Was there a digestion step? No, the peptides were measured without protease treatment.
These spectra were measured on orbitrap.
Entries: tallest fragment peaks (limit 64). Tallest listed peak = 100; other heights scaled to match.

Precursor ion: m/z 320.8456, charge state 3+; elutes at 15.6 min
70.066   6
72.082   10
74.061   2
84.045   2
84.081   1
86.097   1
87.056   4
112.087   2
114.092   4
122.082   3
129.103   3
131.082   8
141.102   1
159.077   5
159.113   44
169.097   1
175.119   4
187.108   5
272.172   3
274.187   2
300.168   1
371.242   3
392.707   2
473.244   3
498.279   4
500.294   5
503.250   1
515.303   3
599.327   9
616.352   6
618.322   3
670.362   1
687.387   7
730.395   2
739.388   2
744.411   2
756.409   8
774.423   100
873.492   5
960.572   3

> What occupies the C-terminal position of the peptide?
Arginine, symbol R.

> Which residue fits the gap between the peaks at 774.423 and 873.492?
A difference of 99.069 is observed; it matches valine (V), residue mass 99.068.

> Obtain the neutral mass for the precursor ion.
First m/z − 1.00728, then × 3: 959.515 Da.

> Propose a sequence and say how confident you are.
SVSATSRPR
Match confidence: almost certain

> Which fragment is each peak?
70.066,immonium P
72.082,immonium V
74.061,immonium T
112.087,immonium R-NH3
131.082,internal SA-CO
159.077,internal SA
159.113,a2
169.097,b2-H2O
175.119,y1
187.108,b2
272.172,y2
300.168,y5-NH3²⁺
498.279,y4-NH3
515.303,y4
599.327,y5-NH3
616.352,y5
670.362,y6-NH3
687.387,y6
756.409,y7-H2O
774.423,y7
873.492,y8

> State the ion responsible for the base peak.
Assignment for m/z 774.423: y7, i.e. the last 7 residues (SATSRPR), charge 1+.

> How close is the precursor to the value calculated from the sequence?
The calculated m/z equals 320.8456; accordingly, the error equals +0.1 ppm.